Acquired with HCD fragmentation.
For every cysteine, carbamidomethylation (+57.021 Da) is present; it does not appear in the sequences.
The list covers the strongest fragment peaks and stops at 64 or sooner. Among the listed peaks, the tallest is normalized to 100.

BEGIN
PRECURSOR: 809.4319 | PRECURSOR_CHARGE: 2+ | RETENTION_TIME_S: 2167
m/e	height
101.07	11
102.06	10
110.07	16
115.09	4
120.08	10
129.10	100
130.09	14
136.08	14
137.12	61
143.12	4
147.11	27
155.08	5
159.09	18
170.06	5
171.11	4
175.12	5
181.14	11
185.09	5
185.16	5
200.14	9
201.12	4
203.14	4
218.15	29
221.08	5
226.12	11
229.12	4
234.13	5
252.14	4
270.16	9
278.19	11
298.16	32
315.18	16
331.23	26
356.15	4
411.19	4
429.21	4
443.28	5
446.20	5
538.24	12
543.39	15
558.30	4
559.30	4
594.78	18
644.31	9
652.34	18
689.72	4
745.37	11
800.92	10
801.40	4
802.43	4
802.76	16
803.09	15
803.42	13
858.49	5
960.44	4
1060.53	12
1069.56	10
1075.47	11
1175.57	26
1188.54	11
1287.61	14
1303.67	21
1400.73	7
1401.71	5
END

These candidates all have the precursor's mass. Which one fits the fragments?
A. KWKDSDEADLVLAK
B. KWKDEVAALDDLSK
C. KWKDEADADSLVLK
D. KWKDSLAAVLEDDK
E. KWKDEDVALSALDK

Candidate A. Per candidate, the matched b and y ions number 19 for A, 9 for B, 9 for C, 9 for D and 9 for E.

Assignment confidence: 99%
Fragment ions: 129.10 is y1-H2O | 298.16 is b2-NH3 | 218.15 is y2 | 147.11 is y1 | 331.23 is y3 | 1175.57 is y11 | 1303.67 is y12 | 594.78 is b10++ | 159.09 is Imm-W | 652.34 is y12++ | 315.18 is b2 | 543.39 is y5 | 1287.61 is b11 | 130.09 is y1-NH3 | 538.24 is b9++ | 1188.54 is b10 | 1075.47 is b9 | 745.37 is y13++ | 102.06 is Imm-E | 800.92 is p-NH3++ | 200.14 is y2-H2O | 644.31 is b11++ | 858.49 is y8 | 443.28 is b3 | 558.30 is b4 | 201.12 is y2-NH3 | 229.12 is int DL | 960.44 is b8